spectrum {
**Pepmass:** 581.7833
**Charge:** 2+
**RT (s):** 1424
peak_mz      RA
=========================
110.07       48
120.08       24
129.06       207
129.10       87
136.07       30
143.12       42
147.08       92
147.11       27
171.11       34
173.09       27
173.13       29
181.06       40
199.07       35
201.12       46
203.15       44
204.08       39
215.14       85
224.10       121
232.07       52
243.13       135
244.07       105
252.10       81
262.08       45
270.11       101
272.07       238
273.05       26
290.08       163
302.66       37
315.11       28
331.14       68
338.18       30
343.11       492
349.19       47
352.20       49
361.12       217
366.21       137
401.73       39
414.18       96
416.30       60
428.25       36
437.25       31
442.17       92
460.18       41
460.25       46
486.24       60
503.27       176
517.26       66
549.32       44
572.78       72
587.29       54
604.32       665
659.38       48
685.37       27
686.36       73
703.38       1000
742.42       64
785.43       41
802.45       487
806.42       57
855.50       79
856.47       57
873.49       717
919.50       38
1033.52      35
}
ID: EC(cam)AVVTHYR(me2) (high, 90%)
Modified residues: carbamidomethylation on C2 and dimethylation on R9 | Elemental formula: C50H79N15O15S | Calculated mass: 1161.5601 Da | Error: -6.9 ppm | Source protein: Proline--tRNA ligase (proS, A5FA31) | Protein's organism: Flavobacterium johnsoniae | Order not shown by the fragments: none
Fragment matches:
  110.07 immonium H
  136.07 immonium Y
  143.12 int AV-CO
  171.11 int AV
  173.13 int VT-CO
  201.12 int VT
  203.15 y1
  204.08 int C(cam)A-CO
  232.07 int C(cam)A
  262.08 a2
  272.07 b2-H2O
  290.08 b2
  302.66 y4 2+
  331.14 int C(cam)AV
  338.18 int VTH
  343.11 b3-H2O
  349.19 y2-NH3
  352.20 y5 2+
  361.12 b3
  366.21 y2
  401.73 y6 2+
  437.25 y7 2+
  442.17 b4-H2O
  460.18 b4
  486.24 y3-NH3
  503.27 y3
  517.26 y8 2+
  572.78 prec-H2O 2+
  587.29 y4-NH3
  604.32 y4
  685.37 y5-H2O
  686.36 y5-NH3
  703.38 y5
  785.43 y6-NH3
  802.45 y6
  856.47 y7-NH3
  873.49 y7
  1033.52 y8

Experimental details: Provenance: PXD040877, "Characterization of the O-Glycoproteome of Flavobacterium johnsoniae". Sample organism: Flavobacterium johnsoniae UW101. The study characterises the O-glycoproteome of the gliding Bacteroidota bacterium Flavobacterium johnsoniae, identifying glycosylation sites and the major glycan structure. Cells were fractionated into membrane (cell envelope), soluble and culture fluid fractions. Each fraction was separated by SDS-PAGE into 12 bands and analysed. Sample conditions: strain: UW101; material: soluble fraction; extract: SDS-PAGE gel bands, trypsin digest. Digestion of the proteins employed trypsin. Instrument: Orbitrap Fusion Lumos.